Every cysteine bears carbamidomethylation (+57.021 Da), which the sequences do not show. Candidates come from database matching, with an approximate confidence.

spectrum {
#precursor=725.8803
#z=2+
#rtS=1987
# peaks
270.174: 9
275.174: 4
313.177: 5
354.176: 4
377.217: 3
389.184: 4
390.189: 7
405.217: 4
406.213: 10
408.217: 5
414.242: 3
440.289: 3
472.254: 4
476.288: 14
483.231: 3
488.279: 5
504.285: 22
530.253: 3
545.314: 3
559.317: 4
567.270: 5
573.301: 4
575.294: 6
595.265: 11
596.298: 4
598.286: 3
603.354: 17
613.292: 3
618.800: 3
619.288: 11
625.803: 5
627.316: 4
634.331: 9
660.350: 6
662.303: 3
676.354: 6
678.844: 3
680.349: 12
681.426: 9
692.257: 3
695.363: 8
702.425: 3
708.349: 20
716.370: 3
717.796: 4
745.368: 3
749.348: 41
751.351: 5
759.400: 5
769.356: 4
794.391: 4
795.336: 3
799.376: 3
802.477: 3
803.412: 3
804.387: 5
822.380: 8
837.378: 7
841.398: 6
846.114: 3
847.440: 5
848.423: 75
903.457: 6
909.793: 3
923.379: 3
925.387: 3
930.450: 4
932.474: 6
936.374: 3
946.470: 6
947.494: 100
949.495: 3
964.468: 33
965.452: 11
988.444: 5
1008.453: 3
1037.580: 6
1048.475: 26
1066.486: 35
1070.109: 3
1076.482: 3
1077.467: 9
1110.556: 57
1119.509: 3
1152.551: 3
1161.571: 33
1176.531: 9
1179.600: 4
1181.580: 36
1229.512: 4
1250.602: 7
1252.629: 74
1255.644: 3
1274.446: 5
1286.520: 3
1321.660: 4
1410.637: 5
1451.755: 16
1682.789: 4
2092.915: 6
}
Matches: {"VVAAYVVDDLMQK": 0.99}
Formula: C65H107N15O20S
Calculated monoisotopic mass: 1449.7538 Da
Bond coverage: 11 of 12
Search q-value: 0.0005
Neutral mass: 1449.746 Da
Ion assignments: {"y2": 275.174, "y3": 406.213, "y5": 634.331, "y6": 749.348, "y7": 848.423, "y8": 947.494, "y9": 1110.556, "y10": 1181.580, "y11": 1252.629, "y12++": 676.354, "b5": 504.285, "b6": 603.354, "b7": 702.425, "b9": 932.474, "y3-NH3": 389.184, "a5": 476.288, "internal-VAAY": 405.217}

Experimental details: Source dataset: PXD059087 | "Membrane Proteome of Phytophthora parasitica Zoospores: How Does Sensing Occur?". Species: Phytophthora nicotianae. Conditions of this sample: material: zoospore cell body membrane fraction; time: zoospore stage; medium: V8 liquid medium, then 2% water agar for 7 days, zoospores released in water; extract: membrane-enriched (Mem-PER), SDS-PAGE gel band in-gel tryptic digest. The peptides result from digestion with trypsin. Measurements were performed with timsTOF Pro as the instrument.